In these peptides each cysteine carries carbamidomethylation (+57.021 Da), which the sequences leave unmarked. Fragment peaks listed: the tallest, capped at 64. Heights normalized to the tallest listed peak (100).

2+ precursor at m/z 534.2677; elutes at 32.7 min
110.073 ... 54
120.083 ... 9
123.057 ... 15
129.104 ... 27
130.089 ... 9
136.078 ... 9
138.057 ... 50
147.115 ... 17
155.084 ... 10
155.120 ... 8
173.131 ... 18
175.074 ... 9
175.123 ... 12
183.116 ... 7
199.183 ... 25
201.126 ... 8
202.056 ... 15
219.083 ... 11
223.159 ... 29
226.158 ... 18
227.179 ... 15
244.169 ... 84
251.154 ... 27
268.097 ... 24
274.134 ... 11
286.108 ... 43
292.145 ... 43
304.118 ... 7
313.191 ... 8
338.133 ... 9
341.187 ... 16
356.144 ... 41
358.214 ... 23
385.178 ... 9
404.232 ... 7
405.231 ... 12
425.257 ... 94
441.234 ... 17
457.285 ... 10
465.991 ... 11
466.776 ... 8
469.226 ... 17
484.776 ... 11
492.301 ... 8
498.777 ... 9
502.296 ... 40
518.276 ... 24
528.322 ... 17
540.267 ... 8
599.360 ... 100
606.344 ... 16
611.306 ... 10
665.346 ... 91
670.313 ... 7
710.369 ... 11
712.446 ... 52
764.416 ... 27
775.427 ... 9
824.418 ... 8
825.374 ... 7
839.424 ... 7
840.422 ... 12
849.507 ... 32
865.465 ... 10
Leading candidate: DSTVFNTQR 99%
PTMs: none | Formula: C44H70N14O17 | Theoretical neutral mass: 1066.5043 Da | Explained intensity: 18% | Protein: Anaerobic ribonucleoside-triphosphate reductase (nrdD, A0A291BWD3) | Organism: Brochothrix thermosphacta
Ion assignments: 175.123 is y1, 404.232 is y3, 518.276 is y4, 665.346 is y5, 764.416 is y6, 865.465 is y7, 304.118 is b3, 286.108 is b3-H2O, 385.178 is b4-H2O, 175.074 is a2, 120.083 is imm F

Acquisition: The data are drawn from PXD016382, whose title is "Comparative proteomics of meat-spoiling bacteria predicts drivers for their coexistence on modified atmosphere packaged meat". Experimental condition: material: bacterial cells; medium: meat simulation medium; time: exponential growth phase. Proteins were subjected to digestion with trypsin. For these measurements the instrument was Q Exactive HF-X and fragmentation was done by HCD.